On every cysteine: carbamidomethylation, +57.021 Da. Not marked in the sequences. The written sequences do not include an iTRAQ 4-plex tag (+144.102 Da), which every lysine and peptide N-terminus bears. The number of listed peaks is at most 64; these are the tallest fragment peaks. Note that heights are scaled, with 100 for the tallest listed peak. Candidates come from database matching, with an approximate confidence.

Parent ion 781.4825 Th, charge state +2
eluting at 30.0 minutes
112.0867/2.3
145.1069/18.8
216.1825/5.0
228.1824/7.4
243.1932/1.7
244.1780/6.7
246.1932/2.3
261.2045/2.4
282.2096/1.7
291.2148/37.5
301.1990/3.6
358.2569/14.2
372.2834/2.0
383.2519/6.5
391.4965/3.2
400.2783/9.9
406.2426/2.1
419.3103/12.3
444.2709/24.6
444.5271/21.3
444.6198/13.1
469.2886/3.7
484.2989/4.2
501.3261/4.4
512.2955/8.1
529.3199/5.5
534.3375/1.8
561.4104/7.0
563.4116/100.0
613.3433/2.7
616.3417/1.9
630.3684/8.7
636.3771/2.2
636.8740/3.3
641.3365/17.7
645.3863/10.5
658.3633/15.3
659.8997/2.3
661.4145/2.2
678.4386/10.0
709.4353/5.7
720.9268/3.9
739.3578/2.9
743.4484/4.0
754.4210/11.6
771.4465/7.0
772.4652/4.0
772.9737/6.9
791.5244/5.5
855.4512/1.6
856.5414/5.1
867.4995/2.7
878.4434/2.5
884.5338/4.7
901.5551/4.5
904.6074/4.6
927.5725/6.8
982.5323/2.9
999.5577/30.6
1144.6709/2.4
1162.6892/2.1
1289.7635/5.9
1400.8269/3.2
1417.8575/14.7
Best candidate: VREELIDKK
Match confidence: high
Mods: only the fixed ones; Cleavages seen: 8 of 8; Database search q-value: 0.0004; Protein: Isoleucine--tRNA ligase, cytoplasmic (IARS1, P41252); Location: 809-817; Order not shown by the fragments: none
Peak annotations: y2 (563.41) | y1 (291.21) | b7 (999.56) | whole tag (145.11) | b4-NH3 (641.34) | b4 (658.36) | b5-NH3 (754.42) | y3 (678.44) | b2 (400.28) | a4 (630.37) | b3-NH3 (512.30) | b5 (771.45) | p-NH3++ (772.97) | b1 (244.18) | b2-NH3 (383.25) | y4 (791.52) | b3 (529.32) | a6 (856.54) | a1 (216.18) | b6 (884.53) | y5 (904.61) | a3 (501.33) | a5 (743.45) | b8++ 13C (636.87) | b7-NH3 (982.53) | b6-NH3 (867.50) | y7-H2O (1144.67) | y8++ (659.90) | R-NH3 immonium (112.09) | y3-NH3 (661.41) | b8++ (636.38) | y7 (1162.69) | a2 (372.28)

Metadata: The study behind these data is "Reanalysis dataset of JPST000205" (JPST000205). The biological material was derived from Homo sapiens. Experimental condition: strain: HCT116; material: cells; health: colorectal cancer; itraq mix: metastatic clone (116, 117) vs non-metastatic parent clone (114, 115). Digestion of the proteins employed trypsin. Note that the instrument was LTQ Orbitrap Velos.